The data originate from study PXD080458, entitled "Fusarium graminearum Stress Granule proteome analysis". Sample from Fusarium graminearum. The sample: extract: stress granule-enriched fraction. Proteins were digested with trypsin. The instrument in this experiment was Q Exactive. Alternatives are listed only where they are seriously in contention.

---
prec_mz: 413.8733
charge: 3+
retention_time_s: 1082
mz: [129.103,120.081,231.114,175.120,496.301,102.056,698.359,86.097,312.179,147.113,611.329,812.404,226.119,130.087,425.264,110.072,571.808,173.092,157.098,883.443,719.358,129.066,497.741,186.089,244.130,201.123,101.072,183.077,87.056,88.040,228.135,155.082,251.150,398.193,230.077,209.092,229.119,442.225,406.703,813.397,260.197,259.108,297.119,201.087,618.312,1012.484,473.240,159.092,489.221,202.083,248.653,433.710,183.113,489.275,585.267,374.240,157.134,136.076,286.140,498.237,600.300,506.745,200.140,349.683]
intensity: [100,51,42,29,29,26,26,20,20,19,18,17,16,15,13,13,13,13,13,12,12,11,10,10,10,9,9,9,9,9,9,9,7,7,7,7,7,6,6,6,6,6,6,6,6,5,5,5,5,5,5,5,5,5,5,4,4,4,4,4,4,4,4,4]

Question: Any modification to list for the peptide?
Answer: No modifications to list.

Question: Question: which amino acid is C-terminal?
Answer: Arginine, written R.

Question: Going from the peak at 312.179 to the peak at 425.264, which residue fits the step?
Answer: Peak-to-peak difference 113.085; matches leucine or isoleucine (L/I), residue mass 113.084.

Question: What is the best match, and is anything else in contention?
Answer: AGVEANSDALHR [firm]

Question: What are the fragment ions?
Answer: 86.097: L/I immonium, 87.056: N immonium, 88.040: D immonium, 101.072: a2+, 102.056: E immonium, 110.072: H immonium, 129.066: b2+, 175.120: y1+, 200.140: a3+, 228.135: b3+, 248.653: y4++, 286.140: internal GVE, 312.179: y2+, 349.683: y6++, 398.193: y7-NH3++, 406.703: y7++, 425.264: y3+, 433.710: y8-NH3++, 442.225: y8++, 496.301: y4+, 497.741: y9-H2O++, 498.237: y9-NH3++, 506.745: y9++, 611.329: y5+, 698.359: y6+, 812.404: y7+, 883.443: y8+, 1012.484: y9+

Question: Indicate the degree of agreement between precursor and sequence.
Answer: Calculated m/z: 413.8741; error: -1.8 ppm.

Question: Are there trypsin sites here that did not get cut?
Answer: None present.

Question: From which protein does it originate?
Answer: D-serine dehydratase (MDCFG202_LOCUS307033, A0A9N8RFG1, Gibberella zeae), residues 156 to 167; the same sequence is also encoded elsewhere (other genes: 1).

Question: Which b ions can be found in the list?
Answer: b2 and b3.